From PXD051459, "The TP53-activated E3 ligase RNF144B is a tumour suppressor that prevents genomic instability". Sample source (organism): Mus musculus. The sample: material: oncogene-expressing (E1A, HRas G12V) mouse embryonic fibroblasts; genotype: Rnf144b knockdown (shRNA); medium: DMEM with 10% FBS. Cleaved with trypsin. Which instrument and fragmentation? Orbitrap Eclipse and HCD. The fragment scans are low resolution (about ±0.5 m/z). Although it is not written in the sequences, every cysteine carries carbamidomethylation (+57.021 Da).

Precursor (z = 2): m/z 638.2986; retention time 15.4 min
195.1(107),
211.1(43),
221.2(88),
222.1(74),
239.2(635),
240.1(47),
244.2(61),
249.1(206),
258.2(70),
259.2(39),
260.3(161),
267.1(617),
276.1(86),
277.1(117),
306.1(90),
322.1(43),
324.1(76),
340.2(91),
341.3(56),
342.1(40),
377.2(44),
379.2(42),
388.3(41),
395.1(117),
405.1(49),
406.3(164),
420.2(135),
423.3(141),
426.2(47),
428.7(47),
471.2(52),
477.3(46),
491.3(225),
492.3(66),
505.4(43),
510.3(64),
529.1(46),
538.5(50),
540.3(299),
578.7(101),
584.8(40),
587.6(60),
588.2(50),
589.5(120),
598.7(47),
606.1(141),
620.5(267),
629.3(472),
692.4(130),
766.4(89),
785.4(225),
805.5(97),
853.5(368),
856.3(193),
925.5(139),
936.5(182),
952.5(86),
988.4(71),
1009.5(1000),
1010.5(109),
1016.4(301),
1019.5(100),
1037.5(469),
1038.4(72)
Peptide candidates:
* THTMLGTEEEK 99%
PTMs: none
Molecular formula: C52H86N14O21S
Monoisotopic mass: 1274.5813 Da
Precursor mass error: +1.1 ppm
Intensity explained: 33%
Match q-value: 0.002
Protein: WASH complex subunit 1 (Washc1, Q8VDD8)
Position in protein: 199-209
Taxon: Mus musculus
Fragment ions: a2 = 211.1, b2-H2O = 221.2, b2 = 239.2, y2-H2O = 258.2, y2 = 276.1, b3-H2O = 322.1, b3 = 340.2, y3-NH3 = 388.3, y3 = 405.1, b4 = 471.2, precursor-H2O²⁺ = 629.3, y6 = 692.4, y7 = 805.5, b8-H2O = 853.5, y8 = 936.5, y9-H2O = 1019.5, y9 = 1037.5, y9 M+1 = 1038.4